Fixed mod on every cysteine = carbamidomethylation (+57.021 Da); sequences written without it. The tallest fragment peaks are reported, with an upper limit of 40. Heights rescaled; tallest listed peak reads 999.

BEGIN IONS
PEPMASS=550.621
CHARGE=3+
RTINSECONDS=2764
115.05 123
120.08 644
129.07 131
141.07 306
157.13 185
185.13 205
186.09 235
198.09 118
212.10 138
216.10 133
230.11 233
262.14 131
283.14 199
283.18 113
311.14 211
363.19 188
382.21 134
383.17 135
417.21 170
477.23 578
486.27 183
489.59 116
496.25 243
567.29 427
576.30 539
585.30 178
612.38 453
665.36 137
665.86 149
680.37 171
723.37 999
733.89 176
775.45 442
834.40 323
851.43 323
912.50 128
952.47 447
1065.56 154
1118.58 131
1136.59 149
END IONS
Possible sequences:
1) GGAGGTIALTQFVNTDK, 0.99
Modifications: none
Formula: C71H116N20O25
Calculated monoisotopic mass: 1648.8420 Da
Cleavages seen: 11 of 16
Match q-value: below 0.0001
From protein: Probable extra-cytoplasmic solute receptor,putative component of transport system, tripartite tricarboxylate transport (TTT) family (H16_A3718, Q0K5E7)
Residues: 71-87
Organism: Cupriavidus necator
Precursor neutral mass: 1648.841 Da
Residues the ladder does not order: G4-I7, D16-K17
Ion assignments: y2 +DK = 262.14; y3 +T = 363.19; y4 +N = 477.23; y5 +V = 576.30; y6 +F = 723.37; y7 +Q = 851.43; y8 +T = 952.47; y9 +L = 1065.56; y10 +A = 1136.59; b2 +GG = 115.05; b3 +A = 186.09; b8 = 585.30; y4-H2O²⁺ = 230.11; y7-NH3 = 834.40; y7-H2O²⁺ = 417.21; y10-H2O = 1118.58; b6-H2O = 383.17; b7-H2O = 496.25; b8-H2O = 567.29; b9-H2O = 680.37; internal GA = 129.07; internal IA-CO = 157.13; internal IA = 185.13; internal NT-H2O = 198.09; internal NT = 216.10; Imm-F = 120.08

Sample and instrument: The biological material was derived from Cupriavidus necator H16. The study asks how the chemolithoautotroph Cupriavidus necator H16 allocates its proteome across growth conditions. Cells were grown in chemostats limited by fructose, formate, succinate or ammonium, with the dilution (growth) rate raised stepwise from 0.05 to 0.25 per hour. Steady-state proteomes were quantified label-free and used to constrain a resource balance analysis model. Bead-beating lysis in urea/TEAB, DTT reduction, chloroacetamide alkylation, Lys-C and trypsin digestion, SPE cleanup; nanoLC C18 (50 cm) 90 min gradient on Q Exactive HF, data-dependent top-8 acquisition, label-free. Recorded for this sample: strain: H16 (DSM 428); genome: GCA_000009285.2; material: whole cells; setting: chemostat steady state; medium: minimal medium, ammonium limitation (fructose carbon source); dilution rate: 0.25 per hour. Digested with trypsin. Spectra were acquired by HCD fragmentation; the instrument was Q Exactive HF.